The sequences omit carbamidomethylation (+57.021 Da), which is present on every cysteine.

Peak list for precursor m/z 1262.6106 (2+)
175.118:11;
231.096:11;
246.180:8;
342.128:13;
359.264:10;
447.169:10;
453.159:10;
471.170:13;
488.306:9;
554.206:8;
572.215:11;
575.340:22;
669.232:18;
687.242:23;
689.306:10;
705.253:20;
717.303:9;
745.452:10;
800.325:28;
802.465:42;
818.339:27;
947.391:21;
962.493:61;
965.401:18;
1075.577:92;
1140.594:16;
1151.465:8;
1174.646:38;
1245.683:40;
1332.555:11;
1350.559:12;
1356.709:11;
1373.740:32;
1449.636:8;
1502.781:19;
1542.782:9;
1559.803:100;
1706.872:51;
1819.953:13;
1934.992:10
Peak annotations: 246.180 y2+ +VK, 359.264 y3+ +L, 488.306 y4+ +E, 575.340 y5+ +S, 802.465 y8+ +GGL, 962.493 y9+ +C, 1075.577 y10+ +L, 1174.646 y11+ +V, 1245.683 y12+ +A, 1373.740 y13+ +Q, 1502.781 y14+ +E, 1559.803 y15+ +G, 1706.872 y16+ +F, 1819.953 y17+ +L, 1934.992 y18+ +D, 705.253 b6+, 818.339 b7+ +L, 965.401 b8+ +F, 1151.465 b10+ +GE, 1350.559 b12+ +QA, 1449.636 b13+ +V, 1356.709 y13-NH3+, 1542.782 y15-NH3+, 342.128 b3-H2O+, 471.170 b4-H2O+, 572.215 b5-H2O+, 687.242 b6-H2O+, 800.325 b7-H2O+, 947.391 b8-H2O+, 1332.555 b12-H2O+, 231.096 a2+, 447.169 int(TETD)
Putative IDs:
1. EETETDLFGEQAVLCGGLSELVK | 99%
PTMs: only the fixed ones
Chemical formula: C108H174N26O41S
Calculated monoisotopic mass: 2523.2051 Da
Share of listed intensity explained: 90%
Bond coverage: 15 of 22
Order taken from the database: E1-T5, G16-L18, V22-K23

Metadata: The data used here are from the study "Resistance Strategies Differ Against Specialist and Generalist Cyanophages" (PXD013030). Conditions of this sample: organism: Synechococcus; treatment: cyanophage infection. Proteolysis: trypsin. Spectra from Q Exactive, fragmentation method HCD.